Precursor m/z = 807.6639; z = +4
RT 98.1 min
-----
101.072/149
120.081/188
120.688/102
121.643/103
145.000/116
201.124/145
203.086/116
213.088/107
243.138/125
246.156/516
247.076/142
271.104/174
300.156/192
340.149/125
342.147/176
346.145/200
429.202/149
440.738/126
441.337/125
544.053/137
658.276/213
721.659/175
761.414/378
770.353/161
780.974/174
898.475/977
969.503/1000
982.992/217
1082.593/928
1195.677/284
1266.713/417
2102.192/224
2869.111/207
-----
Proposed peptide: QTGWAMLASNSVQEVMDLAIIAHTATLEAR
Confidence: possible, 60%
Alternatives: other - possible, 40%
Observed mass: 3226.626 Da
Assigned peaks:
a1: 101.072
internal AM: 203.086
b2-NH3: 213.088
y2: 246.156
internal MD: 247.076
internal DLA: 300.156
internal VMD: 346.145
y8-H2O++: 440.738
y7: 761.414
y8: 898.475
y9: 969.503
y10: 1082.593
y11: 1195.677
y12: 1266.713

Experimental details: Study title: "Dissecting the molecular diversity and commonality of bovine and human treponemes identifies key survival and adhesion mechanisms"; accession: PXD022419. Recorded for this sample: organism: Treponema sp. T19; material: cell pellet. The proteins had been digested by trypsin. Note that the instrument was Q Exactive.